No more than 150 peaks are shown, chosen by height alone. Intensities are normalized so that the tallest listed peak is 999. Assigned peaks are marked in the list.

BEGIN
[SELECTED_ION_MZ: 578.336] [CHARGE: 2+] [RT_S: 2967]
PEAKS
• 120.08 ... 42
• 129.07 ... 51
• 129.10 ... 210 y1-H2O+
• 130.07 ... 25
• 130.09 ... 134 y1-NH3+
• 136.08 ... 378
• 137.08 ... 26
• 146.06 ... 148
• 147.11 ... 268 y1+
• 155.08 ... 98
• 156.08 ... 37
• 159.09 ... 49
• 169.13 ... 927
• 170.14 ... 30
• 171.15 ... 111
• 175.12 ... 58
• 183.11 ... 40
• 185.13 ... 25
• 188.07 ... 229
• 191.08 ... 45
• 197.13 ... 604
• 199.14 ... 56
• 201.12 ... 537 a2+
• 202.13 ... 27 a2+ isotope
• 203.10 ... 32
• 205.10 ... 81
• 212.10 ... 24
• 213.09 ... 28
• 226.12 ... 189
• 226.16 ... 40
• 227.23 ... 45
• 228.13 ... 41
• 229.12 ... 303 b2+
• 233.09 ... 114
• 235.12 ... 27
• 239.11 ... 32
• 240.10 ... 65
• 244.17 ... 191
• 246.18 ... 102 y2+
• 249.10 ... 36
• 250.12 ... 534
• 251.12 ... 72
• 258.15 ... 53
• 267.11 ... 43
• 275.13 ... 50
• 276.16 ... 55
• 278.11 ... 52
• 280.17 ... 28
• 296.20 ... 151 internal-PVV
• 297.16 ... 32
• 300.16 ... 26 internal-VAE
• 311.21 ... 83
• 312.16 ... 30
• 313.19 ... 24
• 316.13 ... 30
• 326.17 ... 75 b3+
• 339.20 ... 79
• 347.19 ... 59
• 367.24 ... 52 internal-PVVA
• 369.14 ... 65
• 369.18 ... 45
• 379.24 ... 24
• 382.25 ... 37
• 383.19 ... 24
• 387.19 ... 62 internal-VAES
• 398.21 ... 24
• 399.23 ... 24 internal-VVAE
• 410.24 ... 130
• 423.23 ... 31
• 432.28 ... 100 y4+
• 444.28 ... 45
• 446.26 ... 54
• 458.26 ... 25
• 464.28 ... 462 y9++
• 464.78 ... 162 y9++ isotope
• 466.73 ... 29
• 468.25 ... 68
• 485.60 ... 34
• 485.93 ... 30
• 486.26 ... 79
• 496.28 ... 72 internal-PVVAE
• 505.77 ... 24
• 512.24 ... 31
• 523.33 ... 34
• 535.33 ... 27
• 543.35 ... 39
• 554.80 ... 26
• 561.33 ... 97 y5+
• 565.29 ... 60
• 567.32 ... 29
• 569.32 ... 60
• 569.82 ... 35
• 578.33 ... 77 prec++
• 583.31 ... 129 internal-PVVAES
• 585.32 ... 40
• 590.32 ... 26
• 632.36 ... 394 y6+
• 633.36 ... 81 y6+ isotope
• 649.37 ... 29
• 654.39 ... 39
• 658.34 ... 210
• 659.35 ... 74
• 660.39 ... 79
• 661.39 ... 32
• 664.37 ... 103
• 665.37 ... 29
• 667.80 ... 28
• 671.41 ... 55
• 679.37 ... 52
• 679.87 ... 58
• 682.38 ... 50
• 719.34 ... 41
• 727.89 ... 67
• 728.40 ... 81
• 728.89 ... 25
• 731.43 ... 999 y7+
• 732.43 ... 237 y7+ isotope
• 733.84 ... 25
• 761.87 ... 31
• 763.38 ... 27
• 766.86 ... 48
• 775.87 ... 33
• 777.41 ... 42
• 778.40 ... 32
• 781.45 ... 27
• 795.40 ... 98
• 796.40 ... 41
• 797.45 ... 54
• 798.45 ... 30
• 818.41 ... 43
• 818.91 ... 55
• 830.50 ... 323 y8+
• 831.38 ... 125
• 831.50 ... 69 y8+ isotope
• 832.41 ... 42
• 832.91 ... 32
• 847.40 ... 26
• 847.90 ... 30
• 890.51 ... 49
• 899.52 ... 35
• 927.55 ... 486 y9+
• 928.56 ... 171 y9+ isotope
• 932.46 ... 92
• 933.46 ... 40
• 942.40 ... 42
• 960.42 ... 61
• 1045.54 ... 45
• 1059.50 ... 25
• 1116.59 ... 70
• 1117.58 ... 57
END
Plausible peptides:
#1 VEPVVAESVVK (prob. 99%)
Modified residues: none | Molecular formula: C52H90N12O17 | Calculated monoisotopic mass: 1154.6547 Da | Intensity explained: 40% | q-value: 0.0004 | Organism: Danio rerio | Precursor neutral mass: 1154.657 Da | Order not shown by the fragments: V1-E2, S8-V9

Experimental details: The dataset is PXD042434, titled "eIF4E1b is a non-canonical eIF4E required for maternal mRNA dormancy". Organism: Danio rerio. The enzyme used for digestion was trypsin. How were the ions fragmented? By HCD.